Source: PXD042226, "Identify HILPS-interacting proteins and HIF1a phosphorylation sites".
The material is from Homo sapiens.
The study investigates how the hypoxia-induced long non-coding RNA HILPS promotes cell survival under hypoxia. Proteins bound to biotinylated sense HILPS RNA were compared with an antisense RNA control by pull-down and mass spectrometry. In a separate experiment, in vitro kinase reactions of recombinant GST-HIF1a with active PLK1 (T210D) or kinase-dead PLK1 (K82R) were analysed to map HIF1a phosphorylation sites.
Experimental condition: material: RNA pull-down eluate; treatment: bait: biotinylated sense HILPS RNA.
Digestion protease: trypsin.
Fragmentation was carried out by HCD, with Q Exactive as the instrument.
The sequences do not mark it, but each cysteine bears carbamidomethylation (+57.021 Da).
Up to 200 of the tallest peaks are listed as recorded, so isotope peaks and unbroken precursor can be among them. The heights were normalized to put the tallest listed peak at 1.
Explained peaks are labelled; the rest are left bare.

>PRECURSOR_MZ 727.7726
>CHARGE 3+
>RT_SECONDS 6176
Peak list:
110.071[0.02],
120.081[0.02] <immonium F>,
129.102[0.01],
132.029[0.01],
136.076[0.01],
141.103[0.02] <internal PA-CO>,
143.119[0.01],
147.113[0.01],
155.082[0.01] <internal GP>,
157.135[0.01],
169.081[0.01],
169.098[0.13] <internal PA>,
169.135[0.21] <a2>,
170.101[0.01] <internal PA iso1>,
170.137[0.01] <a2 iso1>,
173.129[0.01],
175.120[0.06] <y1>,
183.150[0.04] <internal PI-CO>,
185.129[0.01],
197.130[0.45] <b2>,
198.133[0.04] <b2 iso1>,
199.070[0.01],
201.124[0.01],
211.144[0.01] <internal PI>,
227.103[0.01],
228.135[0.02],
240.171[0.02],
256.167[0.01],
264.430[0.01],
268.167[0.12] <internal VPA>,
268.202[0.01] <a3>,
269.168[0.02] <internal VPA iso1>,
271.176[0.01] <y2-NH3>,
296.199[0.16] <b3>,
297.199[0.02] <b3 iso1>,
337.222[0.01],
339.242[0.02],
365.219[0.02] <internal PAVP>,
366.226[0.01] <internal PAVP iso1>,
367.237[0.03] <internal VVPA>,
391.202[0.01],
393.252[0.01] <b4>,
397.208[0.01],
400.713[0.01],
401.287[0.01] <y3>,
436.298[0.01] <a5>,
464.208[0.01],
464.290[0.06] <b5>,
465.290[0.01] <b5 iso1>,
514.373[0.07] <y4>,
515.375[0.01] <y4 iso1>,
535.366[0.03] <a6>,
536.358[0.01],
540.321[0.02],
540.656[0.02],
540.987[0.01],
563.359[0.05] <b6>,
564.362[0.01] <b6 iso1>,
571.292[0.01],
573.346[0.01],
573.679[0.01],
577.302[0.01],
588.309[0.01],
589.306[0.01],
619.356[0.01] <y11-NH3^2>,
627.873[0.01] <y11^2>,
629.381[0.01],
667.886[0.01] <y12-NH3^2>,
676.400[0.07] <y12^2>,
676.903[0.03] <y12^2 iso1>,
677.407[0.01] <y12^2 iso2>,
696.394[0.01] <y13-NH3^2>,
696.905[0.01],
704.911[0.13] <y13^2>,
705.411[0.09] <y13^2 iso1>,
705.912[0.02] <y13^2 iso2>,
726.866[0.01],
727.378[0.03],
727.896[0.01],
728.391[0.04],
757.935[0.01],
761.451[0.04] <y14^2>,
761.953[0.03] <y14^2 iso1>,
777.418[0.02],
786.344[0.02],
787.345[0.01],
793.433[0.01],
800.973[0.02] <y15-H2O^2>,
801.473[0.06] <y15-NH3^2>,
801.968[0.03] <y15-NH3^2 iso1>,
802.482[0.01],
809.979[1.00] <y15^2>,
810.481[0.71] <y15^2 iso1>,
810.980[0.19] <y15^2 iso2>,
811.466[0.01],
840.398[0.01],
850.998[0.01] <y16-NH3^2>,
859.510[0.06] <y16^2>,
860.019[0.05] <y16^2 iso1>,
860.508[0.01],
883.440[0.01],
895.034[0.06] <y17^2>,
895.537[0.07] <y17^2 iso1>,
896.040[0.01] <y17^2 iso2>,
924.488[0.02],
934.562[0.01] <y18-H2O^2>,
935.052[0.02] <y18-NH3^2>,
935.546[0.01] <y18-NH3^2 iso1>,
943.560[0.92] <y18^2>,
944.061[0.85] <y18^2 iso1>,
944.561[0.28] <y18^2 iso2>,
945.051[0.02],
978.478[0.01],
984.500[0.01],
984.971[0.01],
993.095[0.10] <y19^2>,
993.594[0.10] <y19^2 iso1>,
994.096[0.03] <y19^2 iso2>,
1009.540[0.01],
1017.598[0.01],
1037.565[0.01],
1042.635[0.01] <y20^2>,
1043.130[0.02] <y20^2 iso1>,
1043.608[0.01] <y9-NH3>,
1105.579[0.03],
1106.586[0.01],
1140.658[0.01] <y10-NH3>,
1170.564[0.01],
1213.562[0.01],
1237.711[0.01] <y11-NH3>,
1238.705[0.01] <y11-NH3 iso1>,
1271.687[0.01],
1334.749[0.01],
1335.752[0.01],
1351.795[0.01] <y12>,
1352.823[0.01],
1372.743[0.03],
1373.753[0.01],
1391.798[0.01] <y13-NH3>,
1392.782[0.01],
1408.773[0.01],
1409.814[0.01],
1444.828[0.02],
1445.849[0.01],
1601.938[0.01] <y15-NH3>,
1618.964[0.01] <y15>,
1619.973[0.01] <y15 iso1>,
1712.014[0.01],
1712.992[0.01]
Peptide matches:
* PVVPAVPIGPPPAGFRDILLR 0.99
Mods: none
Chemical formula: C104H169N27O24
Calculated monoisotopic mass: 2180.2834 Da
Share of listed intensity explained: 89%
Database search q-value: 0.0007
Source protein: Pyruvate carboxylase, mitochondrial (PC, P11498)
Protein positions: 527-547
Protein's organism: Homo sapiens
Specificity: one end was not made by the enzyme